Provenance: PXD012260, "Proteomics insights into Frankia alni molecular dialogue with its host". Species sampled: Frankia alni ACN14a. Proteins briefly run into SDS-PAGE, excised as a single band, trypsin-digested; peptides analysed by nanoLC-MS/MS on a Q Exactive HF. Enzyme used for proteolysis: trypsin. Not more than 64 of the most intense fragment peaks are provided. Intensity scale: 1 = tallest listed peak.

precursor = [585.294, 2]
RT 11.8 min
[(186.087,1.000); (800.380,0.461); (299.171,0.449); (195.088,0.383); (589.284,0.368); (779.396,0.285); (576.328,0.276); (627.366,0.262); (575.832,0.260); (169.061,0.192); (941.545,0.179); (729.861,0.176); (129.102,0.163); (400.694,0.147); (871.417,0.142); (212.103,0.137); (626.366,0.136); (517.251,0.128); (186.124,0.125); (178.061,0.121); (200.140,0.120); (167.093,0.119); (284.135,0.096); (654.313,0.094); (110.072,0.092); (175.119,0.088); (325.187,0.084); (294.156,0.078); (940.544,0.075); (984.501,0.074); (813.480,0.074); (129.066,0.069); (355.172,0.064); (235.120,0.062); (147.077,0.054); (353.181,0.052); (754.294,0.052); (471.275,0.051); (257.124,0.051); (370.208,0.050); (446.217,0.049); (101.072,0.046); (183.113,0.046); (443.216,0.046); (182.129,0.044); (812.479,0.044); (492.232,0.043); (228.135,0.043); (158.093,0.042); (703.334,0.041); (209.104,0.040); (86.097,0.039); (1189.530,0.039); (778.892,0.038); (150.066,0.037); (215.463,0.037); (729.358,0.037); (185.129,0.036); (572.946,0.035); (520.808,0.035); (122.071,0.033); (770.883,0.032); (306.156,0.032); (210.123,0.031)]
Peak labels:
* 147.077 = y1 +Q
* 284.135 = y2 +H
* 355.172 = y3 +A
* 492.232 = y4 +H
* 589.284 = y5 +P
* 703.334 = y6 +N
* 800.380 = y7 +P
* 400.694 = y7(2+)
* 871.417 = y8 +A
* 984.501 = y9 +L
* 186.087 = b2 +GQ
* 299.171 = b3 +L
* 370.208 = b4 +A
* 129.066 = y1-H2O
* 169.061 = b2-NH3
* 353.181 = b4-NH3
* 158.093 = a2
* 185.129 = int LA
* 209.104 = int HA
* 212.103 = int PN
* 235.120 = int PH
* 306.156 = int PHA
* 443.216 = int PHAH
* 446.217 = int PNPH
* 517.251 = int PNPHA
* 654.313 = int PNPHAH
* 86.097 = immonium L/I
* 101.072 = immonium Q
* 110.072 = immonium H
ID: GQLAPNPHAHQ
Estimated probability: 99%
Mods: none
Molecular formula: C50H76N18O15
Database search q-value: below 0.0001
Measured neutral mass: 1168.573 Da